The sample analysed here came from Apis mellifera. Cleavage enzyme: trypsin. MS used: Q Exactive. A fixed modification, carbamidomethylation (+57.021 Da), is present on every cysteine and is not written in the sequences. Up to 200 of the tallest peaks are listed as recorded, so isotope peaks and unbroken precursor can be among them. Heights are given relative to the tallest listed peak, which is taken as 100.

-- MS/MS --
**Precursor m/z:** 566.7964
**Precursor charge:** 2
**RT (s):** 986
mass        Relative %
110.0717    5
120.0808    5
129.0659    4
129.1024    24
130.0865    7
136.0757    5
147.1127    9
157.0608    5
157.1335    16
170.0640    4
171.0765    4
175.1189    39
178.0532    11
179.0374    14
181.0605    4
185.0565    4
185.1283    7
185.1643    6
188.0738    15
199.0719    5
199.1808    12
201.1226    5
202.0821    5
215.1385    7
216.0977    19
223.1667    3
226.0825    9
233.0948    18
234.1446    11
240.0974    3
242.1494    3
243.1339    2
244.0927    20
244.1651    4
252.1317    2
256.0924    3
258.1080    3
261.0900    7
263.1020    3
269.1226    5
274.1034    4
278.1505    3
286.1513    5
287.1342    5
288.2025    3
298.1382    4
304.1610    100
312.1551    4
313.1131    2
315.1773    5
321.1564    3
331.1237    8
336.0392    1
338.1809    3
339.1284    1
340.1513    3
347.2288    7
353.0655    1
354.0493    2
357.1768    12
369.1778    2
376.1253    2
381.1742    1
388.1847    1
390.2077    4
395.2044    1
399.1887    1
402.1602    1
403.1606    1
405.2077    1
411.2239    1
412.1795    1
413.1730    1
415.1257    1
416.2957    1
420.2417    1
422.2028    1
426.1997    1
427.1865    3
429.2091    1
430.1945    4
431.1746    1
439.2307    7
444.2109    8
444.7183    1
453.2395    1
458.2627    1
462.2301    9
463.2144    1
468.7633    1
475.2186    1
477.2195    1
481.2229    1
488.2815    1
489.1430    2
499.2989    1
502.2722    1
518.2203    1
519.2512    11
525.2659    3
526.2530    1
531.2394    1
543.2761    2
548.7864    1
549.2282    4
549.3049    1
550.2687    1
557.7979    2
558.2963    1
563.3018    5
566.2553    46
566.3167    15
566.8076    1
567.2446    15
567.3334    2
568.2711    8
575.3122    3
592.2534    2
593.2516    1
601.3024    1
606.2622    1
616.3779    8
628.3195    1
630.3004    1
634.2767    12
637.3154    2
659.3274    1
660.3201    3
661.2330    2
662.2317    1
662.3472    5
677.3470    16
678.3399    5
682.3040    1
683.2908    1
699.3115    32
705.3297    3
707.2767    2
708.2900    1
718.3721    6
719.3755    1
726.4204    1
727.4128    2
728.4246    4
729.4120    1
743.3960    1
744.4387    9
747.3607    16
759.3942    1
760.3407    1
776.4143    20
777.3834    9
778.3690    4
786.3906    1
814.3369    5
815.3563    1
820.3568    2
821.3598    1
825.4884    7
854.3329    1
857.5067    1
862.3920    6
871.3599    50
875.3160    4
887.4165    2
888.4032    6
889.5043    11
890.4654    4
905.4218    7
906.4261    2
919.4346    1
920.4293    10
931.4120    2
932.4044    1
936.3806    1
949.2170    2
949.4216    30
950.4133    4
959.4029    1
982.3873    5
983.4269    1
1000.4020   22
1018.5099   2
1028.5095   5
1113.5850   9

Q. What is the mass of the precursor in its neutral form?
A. 1131.578 Da, the result of (m/z minus 1.00728) times 2.

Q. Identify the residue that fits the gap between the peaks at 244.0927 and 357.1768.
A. Here the gap is 113.0841, a match for leucine or isoleucine (L/I) with its residue mass of 113.0841.

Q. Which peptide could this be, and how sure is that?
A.
#1 NELVNSEISK (prob. 0.99)

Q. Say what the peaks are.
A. y(1)-H2O 129.1024, y(1)-NH3 130.0865, y(1) 147.1127, a(2) 216.0977, b(2)-H2O 226.0825, y(2) 234.1446, b(2) 244.0927, b(3)-NH3 340.1513, y(3) 347.2288, b(3) 357.1768, y(4)-H2O 458.2627, y(5) 563.3018, y(6)-NH3 660.3201, y(6) 677.3470, y(7)-NH3 759.3942, y(7) 776.4143, y(8) 889.5043
Probably mixed in: MEGDMETYR [z=2] - y(1) 175.1189, b(2) 261.0900, y(2) 338.1809, y(3) 439.2307, y(4) 568.2711, y(5) 699.3115, y(6) 814.3369, y(7) 871.3599, y(8) 1000.4020